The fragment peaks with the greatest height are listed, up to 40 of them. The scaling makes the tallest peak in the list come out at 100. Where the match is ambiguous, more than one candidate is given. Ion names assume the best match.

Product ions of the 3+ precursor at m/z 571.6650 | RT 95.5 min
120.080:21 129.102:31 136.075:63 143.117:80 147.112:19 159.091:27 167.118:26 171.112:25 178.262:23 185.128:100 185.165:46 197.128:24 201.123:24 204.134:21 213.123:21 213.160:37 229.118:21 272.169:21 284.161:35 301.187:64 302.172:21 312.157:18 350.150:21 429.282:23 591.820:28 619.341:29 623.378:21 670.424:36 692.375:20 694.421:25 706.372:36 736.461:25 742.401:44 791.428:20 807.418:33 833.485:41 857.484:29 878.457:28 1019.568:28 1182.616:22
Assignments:
y_1-H2O	129.102
y_1	147.112
a_2	185.165
y_2	204.134
b_2	213.160
VDP internal	312.157
y_7	619.341
b_6	623.378
y_15-H2O 2+	692.375
y_8	706.372
b_7	736.461
y_16-NH3 2+	742.401
y_9	807.418
y_10	878.457
ID: LVVDPVLVATSGSSLAGK (prob. 99%)
Molecular formula: C76H133N19O25
Explained intensity: 32%
Bond coverage: 9 of 17
Residues whose order the peaks leave open: L1-V2, V3-V6, G12-A16

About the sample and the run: Digestion was done with trypsin. Fragmented by HCD.